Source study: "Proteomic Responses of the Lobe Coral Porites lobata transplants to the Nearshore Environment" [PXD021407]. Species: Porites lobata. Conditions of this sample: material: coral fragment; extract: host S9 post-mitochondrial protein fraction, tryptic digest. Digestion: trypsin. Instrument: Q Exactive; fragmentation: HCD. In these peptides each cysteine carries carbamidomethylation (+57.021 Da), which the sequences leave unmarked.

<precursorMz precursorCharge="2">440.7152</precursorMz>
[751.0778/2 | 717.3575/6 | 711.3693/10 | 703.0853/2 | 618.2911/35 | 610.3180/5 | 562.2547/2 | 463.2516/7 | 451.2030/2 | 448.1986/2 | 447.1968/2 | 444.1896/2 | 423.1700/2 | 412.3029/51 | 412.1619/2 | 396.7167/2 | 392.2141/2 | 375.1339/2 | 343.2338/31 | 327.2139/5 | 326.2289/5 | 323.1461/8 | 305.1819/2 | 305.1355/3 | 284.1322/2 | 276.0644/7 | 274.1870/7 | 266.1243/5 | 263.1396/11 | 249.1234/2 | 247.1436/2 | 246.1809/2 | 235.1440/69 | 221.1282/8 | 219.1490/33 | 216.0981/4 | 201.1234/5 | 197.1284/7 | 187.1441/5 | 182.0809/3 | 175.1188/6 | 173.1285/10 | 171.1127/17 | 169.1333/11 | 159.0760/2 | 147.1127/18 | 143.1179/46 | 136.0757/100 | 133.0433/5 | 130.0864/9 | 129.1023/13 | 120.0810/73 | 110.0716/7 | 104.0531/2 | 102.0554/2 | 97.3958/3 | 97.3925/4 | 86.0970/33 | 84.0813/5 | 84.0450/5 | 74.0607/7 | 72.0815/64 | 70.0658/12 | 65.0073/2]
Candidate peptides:
  YVCDPVK	0.99
Mods: only the fixed ones
Elemental formula: C39H61N9O12S
Calculated mass: 879.4160 Da
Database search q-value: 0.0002
Precursor neutral mass: 879.416 Da
Residues the ladder does not order: none
Marked peaks: 70.0658 [P immonium] | 72.0815 [V immonium] | 84.0813 [K-NH3 immonium] | 129.1023 [y1-H2O] | 130.0864 [y1-NH3] | 133.0433 [C(cam) immonium] | 136.0757 [Y immonium] | 147.1127 [y1] | 169.1333 [int PV-CO] | 197.1284 [int PV] | 235.1440 [a2] | 246.1809 [y2] | 263.1396 [b2] | 276.0644 [int CD] | 343.2338 [y3] | 375.1339 [int VCD] | 423.1700 [b3] | 618.2911 [y5] | 717.3575 [y6]